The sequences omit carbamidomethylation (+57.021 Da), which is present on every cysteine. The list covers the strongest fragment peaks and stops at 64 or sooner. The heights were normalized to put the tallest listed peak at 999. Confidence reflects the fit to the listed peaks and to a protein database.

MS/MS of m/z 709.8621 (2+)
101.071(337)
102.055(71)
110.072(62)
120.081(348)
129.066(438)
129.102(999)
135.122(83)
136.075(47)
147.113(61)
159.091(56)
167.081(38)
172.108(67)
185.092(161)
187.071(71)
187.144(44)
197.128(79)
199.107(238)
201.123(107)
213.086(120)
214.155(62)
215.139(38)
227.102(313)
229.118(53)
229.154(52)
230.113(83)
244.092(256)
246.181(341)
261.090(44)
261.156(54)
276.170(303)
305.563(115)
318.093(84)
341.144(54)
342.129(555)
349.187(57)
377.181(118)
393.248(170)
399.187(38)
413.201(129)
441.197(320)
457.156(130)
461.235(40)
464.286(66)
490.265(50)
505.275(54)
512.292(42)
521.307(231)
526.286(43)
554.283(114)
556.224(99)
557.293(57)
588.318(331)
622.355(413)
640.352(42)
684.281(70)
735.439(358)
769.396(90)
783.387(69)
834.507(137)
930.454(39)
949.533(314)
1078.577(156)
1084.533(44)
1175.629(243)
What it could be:
#1 GADPEDVITGAFKV: confident, 99%
Molecular formula: C63H99N15O22
Error: +0.5 ppm
Cleavages seen: 11 of 13
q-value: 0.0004
Neutral mass: 1417.710 Da
Termini: one end was not made by the enzyme
Peaks accounted for: 101.071 (a2); 102.055 (imm(E)); 120.081 (imm(F)); 129.066 (b2); 185.092 (int(DP-28)); 187.071 (int(AD)); 187.144 (int(IT-28)); 197.128 (int(IT-18)); 199.107 (int(PE-28)); 213.086 (int(DP)); 215.139 (int(IT)); 227.102 (int(PE)); 229.154 (y2-17); 230.113 (int(TGA)); 244.092 (b3); 246.181 (y2); 276.170 (int(FK)); 341.144 (b4); 342.129 (int(DPE)); 377.181 (int(TGAF)); 393.248 (y3); 441.197 (int(PEDV)); 457.156 (int(DPED)); 464.286 (y4); 521.307 (y5); 554.283 (int(PEDVI)); 588.318 (y11^2+); 622.355 (y6); 684.281 (b7); 735.439 (y7); 834.507 (y8); 949.533 (y9); 1078.577 (y10); 1175.629 (y11)

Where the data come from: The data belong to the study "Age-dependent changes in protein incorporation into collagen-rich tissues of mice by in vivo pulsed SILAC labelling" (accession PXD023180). The sample was obtained from Mus musculus. Experimental condition: treatment: pulsed SILAC heavy lysine diet. Cleaved with trypsin. Tandem mass spectra were obtained by HCD.